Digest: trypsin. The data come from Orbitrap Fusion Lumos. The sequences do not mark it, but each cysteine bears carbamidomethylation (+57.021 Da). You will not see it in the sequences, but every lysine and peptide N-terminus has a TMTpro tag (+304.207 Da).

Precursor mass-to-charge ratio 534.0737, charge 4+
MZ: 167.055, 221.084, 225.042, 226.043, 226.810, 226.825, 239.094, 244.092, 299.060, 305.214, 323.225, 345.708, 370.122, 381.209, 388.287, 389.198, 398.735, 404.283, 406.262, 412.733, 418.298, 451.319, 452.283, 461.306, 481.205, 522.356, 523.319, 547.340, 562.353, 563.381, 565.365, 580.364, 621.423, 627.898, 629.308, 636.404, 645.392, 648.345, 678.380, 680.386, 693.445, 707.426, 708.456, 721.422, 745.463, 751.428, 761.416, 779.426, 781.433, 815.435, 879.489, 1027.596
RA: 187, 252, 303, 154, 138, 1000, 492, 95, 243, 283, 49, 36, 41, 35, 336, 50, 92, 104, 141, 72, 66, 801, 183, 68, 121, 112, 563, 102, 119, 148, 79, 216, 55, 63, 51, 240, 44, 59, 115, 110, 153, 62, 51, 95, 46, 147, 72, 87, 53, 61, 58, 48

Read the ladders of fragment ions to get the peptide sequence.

Converting the precursor at m/z 534.0737 (4+) to neutral mass gives 2132.266 Da.

Stepping through the y ions from the C-terminus, beginning from water plus a proton (19.018):
y1 451.319: +432.301 = K(+304.21)
y2 580.364: +129.045 = E
y3 693.445: +113.081 = L/I
What is left from the last y ion to MH+: 1439.83 = an unread stretch

b ladder, read from the N-terminal end, beginning with a proton (1.007):
b1 452.283: +451.276 = F with the terminal +304.21
b2 523.319: +71.036 = A
b3 636.404: +113.085 = L/I
b4 751.428: +115.024 = D
b5 879.489: +128.061 = Q

Joining the ladders at b 879.489 and y 693.445: 561.35 = a gap consistent with E + K(+304.21)

Reading, N- to C-terminus: FALDQ<gap 561.35>LEK (unresolved stretches are given as masses). Read L as L or I.

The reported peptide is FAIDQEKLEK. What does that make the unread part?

561.35: EK(+304.21), 561.345 by calculation
Calculated mass 2132.266 Da; observed 2132.266 Da.

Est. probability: 99%
Peaks accounted for: 305.21 [tag ion] | 451.32 [y1] | 452.28 [b1] | 523.32 [b2] | 562.35 [y2-H2O] | 563.38 [y4 2+] | 580.36 [y2] | 627.90 [y5 2+] | 636.40 [b3] | 693.45 [y3] | 751.43 [b4] | 879.49 [b5]